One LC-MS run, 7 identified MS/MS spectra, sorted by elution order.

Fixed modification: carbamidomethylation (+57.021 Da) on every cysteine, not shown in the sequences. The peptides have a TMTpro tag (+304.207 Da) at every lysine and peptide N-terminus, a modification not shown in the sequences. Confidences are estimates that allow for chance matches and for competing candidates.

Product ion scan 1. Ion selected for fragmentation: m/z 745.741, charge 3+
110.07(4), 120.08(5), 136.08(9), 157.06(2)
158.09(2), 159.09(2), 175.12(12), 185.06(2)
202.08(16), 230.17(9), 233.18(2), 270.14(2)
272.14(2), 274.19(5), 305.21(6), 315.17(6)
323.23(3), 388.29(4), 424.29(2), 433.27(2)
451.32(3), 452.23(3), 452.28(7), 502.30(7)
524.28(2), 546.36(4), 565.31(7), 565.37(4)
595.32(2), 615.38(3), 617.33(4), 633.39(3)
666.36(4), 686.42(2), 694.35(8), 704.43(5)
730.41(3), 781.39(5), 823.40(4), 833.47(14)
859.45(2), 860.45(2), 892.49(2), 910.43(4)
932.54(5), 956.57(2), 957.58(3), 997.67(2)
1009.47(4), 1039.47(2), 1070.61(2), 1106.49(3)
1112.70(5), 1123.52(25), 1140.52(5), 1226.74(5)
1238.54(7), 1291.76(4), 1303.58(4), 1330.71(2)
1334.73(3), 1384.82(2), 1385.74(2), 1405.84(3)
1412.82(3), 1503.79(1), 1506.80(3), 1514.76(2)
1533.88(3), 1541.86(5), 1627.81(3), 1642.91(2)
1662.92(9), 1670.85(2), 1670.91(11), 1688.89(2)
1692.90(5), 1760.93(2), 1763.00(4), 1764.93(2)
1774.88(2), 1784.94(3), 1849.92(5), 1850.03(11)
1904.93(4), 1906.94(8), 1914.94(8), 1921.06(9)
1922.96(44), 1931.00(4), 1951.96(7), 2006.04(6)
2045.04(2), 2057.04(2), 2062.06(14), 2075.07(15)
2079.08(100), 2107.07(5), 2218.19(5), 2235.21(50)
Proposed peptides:
1. FIKDNWEELYNR | very high
Elemental formula: C91[13C]14H157N21[15N]4O28
Monoisotopic mass: 2234.1981 Da
Annotation:
* 120.08 = F immonium
* 136.08 = Y immonium
* 158.09 = y1-NH3
* 159.09 = W immonium
* 175.12 = y1
* 272.14 = y2-NH3
* 305.21 = whole tag
* 424.29 = a1
* 452.23 = y3
* 452.28 = b1
* 565.31 = y4
* 565.37 = b2
* 694.35 = y5
* 823.40 = y6
* 997.67 = b3
* 1009.47 = y7
* 1106.49 = y8-NH3
* 1112.70 = b4
* 1123.52 = y8
* 1226.74 = b5
* 1238.54 = y9
* 1384.82 = a6
* 1412.82 = b6
* 1541.86 = b7
* 1642.91 = a8
* 1670.85 = y10
* 1670.91 = b8
* 2235.21 = p

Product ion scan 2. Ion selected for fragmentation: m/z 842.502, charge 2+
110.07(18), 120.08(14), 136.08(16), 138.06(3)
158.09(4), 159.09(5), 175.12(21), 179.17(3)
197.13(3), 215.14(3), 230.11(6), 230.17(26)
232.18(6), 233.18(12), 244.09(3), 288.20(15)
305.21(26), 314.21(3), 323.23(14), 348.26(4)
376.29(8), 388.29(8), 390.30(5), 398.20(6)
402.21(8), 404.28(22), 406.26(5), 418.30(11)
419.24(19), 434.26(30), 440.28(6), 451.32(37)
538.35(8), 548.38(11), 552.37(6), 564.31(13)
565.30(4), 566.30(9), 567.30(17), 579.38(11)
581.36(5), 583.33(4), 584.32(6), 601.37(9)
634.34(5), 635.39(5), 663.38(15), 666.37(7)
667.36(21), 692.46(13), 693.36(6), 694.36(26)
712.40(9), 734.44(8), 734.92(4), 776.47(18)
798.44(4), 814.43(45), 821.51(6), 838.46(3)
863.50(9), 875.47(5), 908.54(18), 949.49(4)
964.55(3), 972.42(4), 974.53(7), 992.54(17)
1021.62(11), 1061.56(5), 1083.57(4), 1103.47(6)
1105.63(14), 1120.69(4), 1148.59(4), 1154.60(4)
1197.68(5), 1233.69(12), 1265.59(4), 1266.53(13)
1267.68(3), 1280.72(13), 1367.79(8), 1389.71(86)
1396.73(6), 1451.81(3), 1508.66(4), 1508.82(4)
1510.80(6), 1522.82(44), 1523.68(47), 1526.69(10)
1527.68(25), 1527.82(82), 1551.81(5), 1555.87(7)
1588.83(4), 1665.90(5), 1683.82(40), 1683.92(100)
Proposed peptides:
1. VCVLSELQK | very high
Elemental formula: C62[13C]14H132N14[15N]4O21S
Monoisotopic mass: 1682.9886 Da
Annotation:
* 305.21 = whole tag
* 376.29 = a1
* 404.28 = b1
* 451.32 = y1
* 564.31 = b2
* 579.38 = y2
* 635.39 = a3
* 663.38 = b3
* 692.46 = y3
* 776.47 = b4
* 821.51 = y4
* 863.50 = b5
* 908.54 = y5
* 964.55 = a6
* 974.53 = b6-H2O
* 992.54 = b6
* 1021.62 = y6
* 1105.63 = b7
* 1120.69 = y7
* 1233.69 = b8
* 1280.72 = y8

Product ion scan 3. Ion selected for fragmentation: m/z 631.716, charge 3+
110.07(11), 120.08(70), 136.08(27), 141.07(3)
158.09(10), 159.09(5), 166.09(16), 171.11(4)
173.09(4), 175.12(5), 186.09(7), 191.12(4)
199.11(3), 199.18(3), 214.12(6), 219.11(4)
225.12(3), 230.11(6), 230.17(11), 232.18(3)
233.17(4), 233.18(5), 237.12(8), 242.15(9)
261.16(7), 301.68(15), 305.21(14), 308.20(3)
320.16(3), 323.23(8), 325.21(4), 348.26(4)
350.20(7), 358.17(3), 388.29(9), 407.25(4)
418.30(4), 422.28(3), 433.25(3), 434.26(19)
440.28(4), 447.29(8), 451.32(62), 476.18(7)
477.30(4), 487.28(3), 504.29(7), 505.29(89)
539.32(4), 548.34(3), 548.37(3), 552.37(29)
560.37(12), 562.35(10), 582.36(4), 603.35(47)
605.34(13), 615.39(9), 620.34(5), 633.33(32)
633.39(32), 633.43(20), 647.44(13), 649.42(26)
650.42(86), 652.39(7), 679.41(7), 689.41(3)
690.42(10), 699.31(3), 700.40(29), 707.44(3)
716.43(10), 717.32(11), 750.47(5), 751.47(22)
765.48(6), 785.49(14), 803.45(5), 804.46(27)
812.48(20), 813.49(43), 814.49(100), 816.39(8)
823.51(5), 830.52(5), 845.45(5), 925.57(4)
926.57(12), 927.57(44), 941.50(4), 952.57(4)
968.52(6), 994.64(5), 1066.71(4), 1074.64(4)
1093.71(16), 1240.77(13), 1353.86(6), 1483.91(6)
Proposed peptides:
1. EAPPIIFATPTK | very high
Elemental formula: C77[13C]14H147N15[15N]4O23
Monoisotopic mass: 1892.1268 Da
Annotation:
* 120.08 = F immonium
* 305.21 = whole tag
* 308.20 = internal-PPI
* 320.16 = internal-FAT
* 325.21 = y3(2+)
* 434.26 = b1
* 451.32 = y1
* 477.30 = a2
* 487.28 = b2-H2O
* 505.29 = b2
* 552.37 = y2
* 649.42 = y3
* 750.47 = y4
* 812.48 = b5
* 925.57 = b6

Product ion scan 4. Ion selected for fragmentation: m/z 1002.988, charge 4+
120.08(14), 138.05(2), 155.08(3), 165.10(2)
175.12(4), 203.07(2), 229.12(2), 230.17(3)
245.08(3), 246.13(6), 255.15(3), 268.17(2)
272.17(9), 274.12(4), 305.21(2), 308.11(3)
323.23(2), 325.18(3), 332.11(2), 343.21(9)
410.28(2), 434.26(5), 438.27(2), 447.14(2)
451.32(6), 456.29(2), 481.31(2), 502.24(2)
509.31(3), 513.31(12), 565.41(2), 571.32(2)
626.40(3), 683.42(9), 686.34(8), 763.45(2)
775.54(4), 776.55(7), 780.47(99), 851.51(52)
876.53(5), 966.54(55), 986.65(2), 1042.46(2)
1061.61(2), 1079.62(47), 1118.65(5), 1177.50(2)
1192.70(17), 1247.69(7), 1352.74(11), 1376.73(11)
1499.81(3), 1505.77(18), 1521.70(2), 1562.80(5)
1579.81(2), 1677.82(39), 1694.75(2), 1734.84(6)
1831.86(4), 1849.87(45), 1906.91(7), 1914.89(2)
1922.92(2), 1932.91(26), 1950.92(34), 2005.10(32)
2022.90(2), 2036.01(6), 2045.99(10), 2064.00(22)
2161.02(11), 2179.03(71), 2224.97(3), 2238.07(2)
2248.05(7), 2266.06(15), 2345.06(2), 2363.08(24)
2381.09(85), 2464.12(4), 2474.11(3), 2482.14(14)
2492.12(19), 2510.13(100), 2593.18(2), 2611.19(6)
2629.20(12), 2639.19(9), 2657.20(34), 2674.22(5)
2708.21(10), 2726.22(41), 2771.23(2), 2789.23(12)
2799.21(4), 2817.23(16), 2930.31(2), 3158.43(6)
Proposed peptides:
1. EHDKEEEGDGDTLDSDEFCILDAPGLGIAPR | very high
Elemental formula: C158[13C]14H268N40[15N]4O63S
Monoisotopic mass: 4007.9192 Da
Annotation:
* 120.08 = F immonium
* 155.08 = internal-PG
* 175.12 = y1
* 203.07 = internal-DS
* 229.12 = internal-LD
* 245.08 = internal-DE
* 246.13 = internal-CI-CO
* 255.15 = y2-NH3
* 268.17 = internal-PGL
* 272.17 = y2
* 274.12 = internal-CI
* 305.21 = whole tag
* 308.11 = internal-FC
* 332.11 = internal-SDE
* 343.21 = y3
* 434.26 = b1
* 438.27 = internal-PGLGI
* 447.14 = internal-DSDE
* 456.29 = y4
* 502.24 = internal-CILD
* 509.31 = internal-PGLGIA
* 513.31 = y5
* 571.32 = b2
* 626.40 = y6
* 683.42 = y7
* 686.34 = b3
* 763.45 = y8-NH3
* 780.47 = y8
* 851.51 = y9
* 966.54 = y10
* 1061.61 = y11-H2O
* 1079.62 = y11
* 1118.65 = b4
* 1192.70 = y12
* 1247.69 = b5
* 1352.74 = y13
* 1376.73 = b6
* 1499.81 = y14
* 1505.77 = b7
* 1562.80 = b8
* 1677.82 = b9
* 1734.84 = b10
* 1831.86 = b11-H2O
* 1849.87 = b11
* 1922.92 = a12
* 1932.91 = b12-H2O
* 1950.92 = b12
* 2036.01 = a13
* 2045.99 = b13-H2O
* 2064.00 = b13
* 2161.02 = b14-H2O
* 2179.03 = b14
* 2238.07 = a15
* 2248.05 = b15-H2O
* 2266.06 = b15
* 2363.08 = b16-H2O
* 2381.09 = b16
* 2482.14 = a17
* 2492.12 = b17-H2O
* 2510.13 = b17
* 2629.20 = a18
* 2639.19 = b18-H2O
* 2657.20 = b18
* 2789.23 = a19
* 2799.21 = b19-H2O
* 2817.23 = b19
* 2930.31 = b20
* 3158.43 = b22

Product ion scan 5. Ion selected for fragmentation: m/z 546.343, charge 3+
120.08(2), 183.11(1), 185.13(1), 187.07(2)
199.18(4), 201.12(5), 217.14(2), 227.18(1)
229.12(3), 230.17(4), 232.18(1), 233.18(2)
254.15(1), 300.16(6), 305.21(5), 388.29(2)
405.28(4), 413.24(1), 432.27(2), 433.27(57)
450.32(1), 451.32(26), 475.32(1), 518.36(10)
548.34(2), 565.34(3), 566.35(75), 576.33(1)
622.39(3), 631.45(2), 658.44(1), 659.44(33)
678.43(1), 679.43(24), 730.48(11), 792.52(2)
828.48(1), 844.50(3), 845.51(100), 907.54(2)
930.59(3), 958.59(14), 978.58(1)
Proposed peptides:
1. QLLADLIDK | very high
Elemental formula: C62[13C]14H131N13[15N]4O21
Monoisotopic mass: 1636.0057 Da
Annotation:
* 185.13 = internal-LA
* 187.07 = internal-AD
* 199.18 = internal-LL-CO
* 201.12 = internal-DL-CO
* 227.18 = internal-LL
* 229.12 = internal-DL
* 300.16 = internal-LAD
* 305.21 = whole tag
* 405.28 = a1
* 413.24 = internal-LLAD
* 433.27 = b1
* 451.32 = y1
* 518.36 = a2
* 548.34 = y2-H2O
* 566.35 = y2
* 631.45 = a3
* 659.44 = b3
* 679.43 = y3
* 730.48 = b4
* 792.52 = y4
* 828.48 = b5-NH3
* 845.51 = b5
* 907.54 = y5
* 930.59 = a6
* 958.59 = b6
* 978.58 = y6

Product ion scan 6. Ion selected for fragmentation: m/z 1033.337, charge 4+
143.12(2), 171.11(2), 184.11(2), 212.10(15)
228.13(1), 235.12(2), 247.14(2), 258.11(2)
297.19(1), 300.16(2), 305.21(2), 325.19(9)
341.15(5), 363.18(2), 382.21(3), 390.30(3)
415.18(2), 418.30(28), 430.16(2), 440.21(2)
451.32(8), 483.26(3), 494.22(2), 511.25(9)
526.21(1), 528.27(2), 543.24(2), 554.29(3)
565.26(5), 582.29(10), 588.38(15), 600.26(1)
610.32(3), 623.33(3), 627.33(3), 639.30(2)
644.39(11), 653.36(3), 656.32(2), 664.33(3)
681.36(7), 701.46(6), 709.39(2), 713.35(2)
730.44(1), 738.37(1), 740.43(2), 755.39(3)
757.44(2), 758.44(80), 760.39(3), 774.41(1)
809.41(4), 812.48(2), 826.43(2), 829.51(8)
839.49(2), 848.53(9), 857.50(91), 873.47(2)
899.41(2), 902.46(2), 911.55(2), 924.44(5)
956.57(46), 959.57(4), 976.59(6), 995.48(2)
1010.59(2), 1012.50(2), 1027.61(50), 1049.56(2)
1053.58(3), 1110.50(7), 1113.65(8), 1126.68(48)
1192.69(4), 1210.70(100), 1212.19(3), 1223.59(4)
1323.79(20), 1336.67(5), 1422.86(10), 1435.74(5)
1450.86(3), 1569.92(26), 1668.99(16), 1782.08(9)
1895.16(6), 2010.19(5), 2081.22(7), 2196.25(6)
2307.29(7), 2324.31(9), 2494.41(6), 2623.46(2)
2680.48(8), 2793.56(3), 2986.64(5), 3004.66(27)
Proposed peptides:
1. LPENVVAVPNLGEAVQDADLLVFVIPHQFIHK | very high
Elemental formula: C180[13C]14H307N43[15N]4O51
Monoisotopic mass: 4129.3225 Da
Annotation:
* 143.12 = internal-VA-CO
* 171.11 = internal-VA
* 184.11 = internal-PN-CO
* 212.10 = internal-PN
* 228.13 = internal-NL
* 235.12 = internal-PH
* 247.14 = internal-VF
* 258.11 = internal-GEA
* 300.16 = internal-LGE
* 305.21 = whole tag
* 325.19 = internal-PNL
* 341.15 = internal-PEN
* 363.18 = internal-PHQ
* 382.21 = internal-AVPN
* 390.30 = a1
* 415.18 = internal-DADL
* 418.30 = b1
* 430.16 = internal-QDAD
* 440.21 = internal-PENV
* 451.32 = y1
* 511.25 = internal-PNLGE
* 582.29 = internal-PNLGEA
* 588.38 = y2
* 610.32 = internal-PENVVA
* 623.33 = internal-PHQFI
* 644.39 = b3
* 701.46 = y3
* 730.44 = a4
* 740.43 = b4-H2O
* 758.44 = b4
* 760.39 = internal-PHQFIH
* 829.51 = a5
* 839.49 = b5-H2O
* 848.53 = y4
* 857.50 = b5
* 956.57 = b6
* 959.57 = y5-NH3
* 976.59 = y5
* 1010.59 = b7-NH3
* 1027.61 = b7
* 1113.65 = y6
* 1126.68 = b8
* 1210.70 = y7
* 1212.19 = y18(2+)
* 1323.79 = y8
* 1422.86 = y9
* 1450.86 = b11
* 1569.92 = y10
* 1668.99 = y11
* 1782.08 = y12
* 1895.16 = y13
* 2010.19 = y14
* 2081.22 = y15
* 2196.25 = y16
* 2307.29 = y17-NH3
* 2324.31 = y17
* 2494.41 = y19
* 2623.46 = y20
* 2680.48 = y21
* 2793.56 = y22
* 2986.64 = y24-H2O
* 3004.66 = y24

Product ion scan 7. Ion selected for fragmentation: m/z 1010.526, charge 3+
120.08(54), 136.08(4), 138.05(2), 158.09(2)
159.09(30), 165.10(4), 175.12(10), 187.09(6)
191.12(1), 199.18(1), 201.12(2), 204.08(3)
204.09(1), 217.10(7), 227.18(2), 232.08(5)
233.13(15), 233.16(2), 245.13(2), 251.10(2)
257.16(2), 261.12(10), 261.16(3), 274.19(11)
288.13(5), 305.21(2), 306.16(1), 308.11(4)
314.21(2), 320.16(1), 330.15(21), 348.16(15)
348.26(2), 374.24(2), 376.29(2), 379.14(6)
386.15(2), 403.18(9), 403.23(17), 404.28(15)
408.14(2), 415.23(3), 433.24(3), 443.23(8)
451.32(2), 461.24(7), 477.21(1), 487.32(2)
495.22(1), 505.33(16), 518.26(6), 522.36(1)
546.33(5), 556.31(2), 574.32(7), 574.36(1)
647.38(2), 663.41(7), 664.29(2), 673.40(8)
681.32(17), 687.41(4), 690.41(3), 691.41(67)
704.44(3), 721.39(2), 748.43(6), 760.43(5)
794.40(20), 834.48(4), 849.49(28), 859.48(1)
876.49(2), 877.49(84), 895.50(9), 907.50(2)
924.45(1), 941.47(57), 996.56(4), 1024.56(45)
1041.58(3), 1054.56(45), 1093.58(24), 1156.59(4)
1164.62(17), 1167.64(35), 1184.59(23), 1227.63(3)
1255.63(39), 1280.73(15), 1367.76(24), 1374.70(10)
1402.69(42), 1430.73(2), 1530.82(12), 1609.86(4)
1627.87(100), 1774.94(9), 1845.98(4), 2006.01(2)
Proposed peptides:
1. VTWWFCAFPYSLLIFIYDEVR | very high
Elemental formula: C144[13C]7H210N28[15N]2O34S
Monoisotopic mass: 3028.5522 Da
Annotation:
* 120.08 = F immonium
* 136.08 = Y immonium
* 158.09 = y1-NH3
* 159.09 = W immonium
* 175.12 = y1
* 199.18 = internal-LL-CO
* 201.12 = internal-SL
* 204.08 = internal-CA-CO
* 227.18 = internal-LL
* 232.08 = internal-CA
* 233.13 = internal-PY-CO
* 233.16 = internal-IF-CO
* 245.13 = internal-FP
* 251.10 = internal-YS
* 257.16 = y2-NH3
* 261.12 = internal-PY
* 261.16 = internal-IF
* 274.19 = y2
* 288.13 = internal-TW
* 305.21 = whole tag
* 308.11 = internal-FC
* 314.21 = internal-SLL
* 330.15 = internal-PYS-H2O
* 348.16 = internal-PYS
* 374.24 = internal-LIF
* 376.29 = a1
* 379.14 = internal-FCA
* 403.23 = y3
* 404.28 = b1
* 408.14 = internal-YDE
* 461.24 = internal-PYSL
* 487.32 = b2-H2O
* 495.22 = internal-FPYS
* 505.33 = b2
* 518.26 = y4
* 574.32 = internal-PYSLL
* 663.41 = a3
* 664.29 = y5-NH3
* 673.40 = b3-H2O
* 681.32 = y5
* 687.41 = internal-PYSLLI
* 691.41 = b3
* 794.40 = y6
* 849.49 = a4
* 859.48 = b4-H2O
* 877.49 = b4
* 924.45 = y7-NH3
* 941.47 = y7
* 996.56 = a5
* 1024.56 = b5
* 1054.56 = y8
* 1156.59 = a6
* 1167.64 = y9
* 1184.59 = b6
* 1227.63 = a7
* 1255.63 = b7
* 1280.73 = y10
* 1367.76 = y11
* 1374.70 = a8
* 1402.69 = b8
* 1530.82 = y12
* 1609.86 = y13-H2O
* 1627.87 = y13
* 1774.94 = y14
* 1845.98 = y15
* 2006.01 = y16

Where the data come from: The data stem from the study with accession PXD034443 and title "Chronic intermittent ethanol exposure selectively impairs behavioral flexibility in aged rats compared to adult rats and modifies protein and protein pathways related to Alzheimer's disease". The specimen is from Rattus norvegicus. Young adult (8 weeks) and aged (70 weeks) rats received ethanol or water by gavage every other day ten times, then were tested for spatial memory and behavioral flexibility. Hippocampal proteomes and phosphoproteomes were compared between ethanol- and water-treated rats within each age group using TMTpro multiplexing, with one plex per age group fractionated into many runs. Protein cleavage by trypsin. The peptides were measured on Q Exactive HF.